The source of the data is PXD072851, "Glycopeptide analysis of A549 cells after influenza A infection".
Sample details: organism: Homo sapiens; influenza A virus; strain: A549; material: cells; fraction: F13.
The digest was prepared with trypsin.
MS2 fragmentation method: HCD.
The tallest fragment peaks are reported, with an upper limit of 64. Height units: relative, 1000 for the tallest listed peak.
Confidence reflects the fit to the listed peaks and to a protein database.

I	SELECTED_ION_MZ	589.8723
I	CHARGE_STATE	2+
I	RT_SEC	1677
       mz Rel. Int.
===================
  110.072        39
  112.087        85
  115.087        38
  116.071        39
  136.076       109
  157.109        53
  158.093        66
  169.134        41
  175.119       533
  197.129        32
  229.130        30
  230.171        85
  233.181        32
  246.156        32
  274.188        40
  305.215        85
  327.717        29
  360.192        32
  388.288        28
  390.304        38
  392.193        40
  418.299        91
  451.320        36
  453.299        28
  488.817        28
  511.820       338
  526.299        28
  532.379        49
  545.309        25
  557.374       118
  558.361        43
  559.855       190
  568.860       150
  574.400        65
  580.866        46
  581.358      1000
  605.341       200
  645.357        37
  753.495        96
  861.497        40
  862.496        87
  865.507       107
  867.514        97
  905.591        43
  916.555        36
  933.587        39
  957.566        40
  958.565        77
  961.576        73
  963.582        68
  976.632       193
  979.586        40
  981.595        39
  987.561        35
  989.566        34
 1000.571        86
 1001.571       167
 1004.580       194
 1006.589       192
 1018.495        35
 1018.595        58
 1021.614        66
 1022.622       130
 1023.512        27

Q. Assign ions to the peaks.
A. immonium R-NH3 112.087, immonium Y 136.076, y1-H2O 157.109, y1-NH3 158.093, internal PV-CO 169.134, y1 175.119, internal PV 197.129, y2-NH3 229.130, y2 246.156, whole tag 305.215, internal PVY 360.192, a1 390.304, y3-NH3 392.193, b1 418.299, b2-NH3 557.374, b2 574.400, parent-H2O^2+ 580.866, parent-NH3^2+ 581.358, y5 605.341, b4-NH3 753.495, a5 905.591, b5-NH3 916.555, b5 933.587

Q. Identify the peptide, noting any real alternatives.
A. (+304.21)-LRPVYAR
Chance of being right: 0.90
Alternative assignments: none